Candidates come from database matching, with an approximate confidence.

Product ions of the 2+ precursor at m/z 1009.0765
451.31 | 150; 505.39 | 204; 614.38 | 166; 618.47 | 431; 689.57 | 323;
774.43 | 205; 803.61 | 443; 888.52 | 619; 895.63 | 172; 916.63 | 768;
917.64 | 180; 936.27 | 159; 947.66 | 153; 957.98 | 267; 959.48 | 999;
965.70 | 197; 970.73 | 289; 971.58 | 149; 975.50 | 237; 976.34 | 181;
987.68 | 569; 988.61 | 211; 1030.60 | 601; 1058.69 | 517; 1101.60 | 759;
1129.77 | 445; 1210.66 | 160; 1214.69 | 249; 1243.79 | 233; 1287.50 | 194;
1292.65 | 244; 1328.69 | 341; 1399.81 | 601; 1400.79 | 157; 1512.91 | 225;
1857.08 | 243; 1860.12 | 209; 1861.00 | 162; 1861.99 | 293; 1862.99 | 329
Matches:
#1 [TMTpro]-SLIANLAAANC[Carbamidomethyl]YK[TMTpro]	99%
Modifications: a TMTpro tag on the N-terminus, carbamidomethylation on C11 and a TMTpro tag on K13; Molecular formula: C77[13C]14H151N19[15N]4O25S; Precursor error: +3.0 ppm; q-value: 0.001; Species: Homo sapiens; Measured neutral mass: 2016.138 Da
Marked peaks: 451.31 [y1], 614.38 [y2], 774.43 [y3], 888.52 [y4], 959.48 [y5], 1030.60 [y6], 1101.60 [y7], 1214.69 [y8], 1328.69 [y9], 1399.81 [y10], 1512.91 [y11], 505.39 [b2], 618.47 [b3], 689.57 [b4], 803.61 [b5], 916.63 [b6], 987.68 [b7], 1058.69 [b8], 1129.77 [b9], 1243.79 [b10], 970.73 [b7-NH3], 917.64 [b6+i], 971.58 [b7-NH3+i], 988.61 [b7+i], 1400.79 [y10+i]

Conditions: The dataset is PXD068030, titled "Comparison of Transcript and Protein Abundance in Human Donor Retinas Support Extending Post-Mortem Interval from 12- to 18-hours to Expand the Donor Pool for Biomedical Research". Sample: Homo sapiens. Sample details: material: retina (macular punch inferior to fovea); mixed in multiplex: post-mortem interval 12 h and 18 h, 7 donors; fraction: high pH fraction 40% acetonitrile. The enzyme used for digestion was trypsin. Instrument and fragmentation method: Orbitrap Eclipse, CID. Fragment masses are of low resolution, good to about 0.5 m/z.